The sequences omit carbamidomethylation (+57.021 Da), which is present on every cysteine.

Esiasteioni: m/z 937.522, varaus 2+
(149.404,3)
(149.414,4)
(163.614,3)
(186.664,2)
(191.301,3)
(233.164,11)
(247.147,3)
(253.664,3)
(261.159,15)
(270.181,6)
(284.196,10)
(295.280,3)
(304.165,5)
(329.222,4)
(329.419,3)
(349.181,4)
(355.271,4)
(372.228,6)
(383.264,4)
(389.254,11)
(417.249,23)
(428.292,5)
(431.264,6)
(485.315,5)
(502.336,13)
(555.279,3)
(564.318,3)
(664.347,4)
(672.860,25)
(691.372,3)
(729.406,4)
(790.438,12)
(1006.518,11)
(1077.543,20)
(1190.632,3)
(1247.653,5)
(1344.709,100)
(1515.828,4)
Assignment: LFVGLPGLATDVQTISSR
Match probability: 0.99
Molecular formula: C84H140N22O26
Intensity explained: 74%
Cleavages seen: 10 of 17
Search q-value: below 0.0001
Residues the ladder does not order: L1-F2, V3-G4, T10-D11, Q13-I15, S16-R18
Fragment annotation: 349.181 y3; 691.372 y6; 790.438 y7; 1006.518 y9; 1077.543 y10; 1190.632 y11; 1247.653 y12; 1344.709 y13; 672.860 y13^2; 729.406 y14^2; 261.159 b2; 417.249 b4; 664.347 y13-17^2; 233.164 a2; 389.254 a4; 270.181 int(VGL); 304.165 int(FVG); 555.279 int(PGLATD)

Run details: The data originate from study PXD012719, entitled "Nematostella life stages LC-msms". Organism(s): Nematostella vectensis. Peptides were produced with trypsin as the protease. Fragmentation by HCD; spectra measured on Q Exactive.